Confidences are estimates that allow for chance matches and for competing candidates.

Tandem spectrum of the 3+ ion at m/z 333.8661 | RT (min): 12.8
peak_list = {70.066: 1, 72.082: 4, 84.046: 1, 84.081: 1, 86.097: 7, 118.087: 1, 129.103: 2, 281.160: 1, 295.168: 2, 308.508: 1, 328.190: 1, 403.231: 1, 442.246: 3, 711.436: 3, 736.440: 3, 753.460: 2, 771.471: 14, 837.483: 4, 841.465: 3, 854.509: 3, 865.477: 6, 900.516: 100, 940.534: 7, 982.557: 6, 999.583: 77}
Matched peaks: 118.087 [y(1)] | 403.231 [y(3)] | 753.460 [b(6)] | 736.440 [b(6)-NH3] | 865.477 [b(7)-NH3] | 328.190 [precursor-NH3^3+] | 999.583 [precursor] | 72.082 [Imm-V] | 84.046 [Imm-E-H2O]
Call: RRGQVREV, probability 90%
Modifications: none
Elemental formula: C40H74N18O12
Calculated mass: 998.5734 Da
Intensity explained: 38%
Source protein: Something about silencing protein 10 (UTP3, Q9NQZ2)
Protein positions: 447-454

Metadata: This sample is of Homo sapiens origin. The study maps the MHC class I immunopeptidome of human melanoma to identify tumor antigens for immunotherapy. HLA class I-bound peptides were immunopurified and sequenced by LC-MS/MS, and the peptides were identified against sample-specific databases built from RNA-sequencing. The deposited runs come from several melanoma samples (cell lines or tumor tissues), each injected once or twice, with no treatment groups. The sample: extract: MHC class I immunoprecipitated peptides. Digestion protocol: none (no protease). Measured on orbitrap.